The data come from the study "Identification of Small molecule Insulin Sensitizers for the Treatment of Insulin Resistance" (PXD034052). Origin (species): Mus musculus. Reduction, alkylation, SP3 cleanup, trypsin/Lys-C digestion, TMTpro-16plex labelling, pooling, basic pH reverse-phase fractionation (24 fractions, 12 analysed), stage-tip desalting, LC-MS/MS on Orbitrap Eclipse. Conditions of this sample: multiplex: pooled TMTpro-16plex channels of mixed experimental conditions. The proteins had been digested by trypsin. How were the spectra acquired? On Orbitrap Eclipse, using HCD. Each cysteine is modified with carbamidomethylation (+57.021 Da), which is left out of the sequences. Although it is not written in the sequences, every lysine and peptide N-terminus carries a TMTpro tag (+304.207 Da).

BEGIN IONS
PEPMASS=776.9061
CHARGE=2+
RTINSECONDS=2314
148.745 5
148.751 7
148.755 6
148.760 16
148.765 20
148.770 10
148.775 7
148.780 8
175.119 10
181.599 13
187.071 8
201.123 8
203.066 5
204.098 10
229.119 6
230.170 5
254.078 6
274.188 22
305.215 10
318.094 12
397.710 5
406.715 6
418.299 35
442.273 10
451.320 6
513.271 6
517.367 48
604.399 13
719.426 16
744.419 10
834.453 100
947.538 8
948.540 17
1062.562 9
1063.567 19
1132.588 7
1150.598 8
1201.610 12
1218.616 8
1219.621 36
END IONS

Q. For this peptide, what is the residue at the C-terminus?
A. Residue: asparagine (N).

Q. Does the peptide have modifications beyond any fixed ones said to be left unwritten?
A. None to report.

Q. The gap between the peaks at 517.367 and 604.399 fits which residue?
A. The observed gap, 87.032, agrees with the residue mass of serine (S), 87.032.

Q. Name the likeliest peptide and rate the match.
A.
1. LVSDDLDSSLAN	99%

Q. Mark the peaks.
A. 187.071 is y2-NH3+; 201.123 is int SL; 203.066 is int SD; 204.098 is y2+; 229.119 is int DL; 305.215 is whole tag; 318.094 is int SDD; 418.299 is b1+; 517.367 is b2+; 604.399 is b3+; 719.426 is b4+; 834.453 is b5+; 947.538 is b6+; 1062.562 is b7+; 1218.616 is b9-H2O+

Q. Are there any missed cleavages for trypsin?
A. The peptide contains none.

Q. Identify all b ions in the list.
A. b1, b2, b3, b4, b5, b6 and b7.

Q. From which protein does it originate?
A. Phosphatidylinositol-binding clathrin assembly protein (Picalm, Q7M6Y3), residues 535 to 546.

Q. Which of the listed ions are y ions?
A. y2.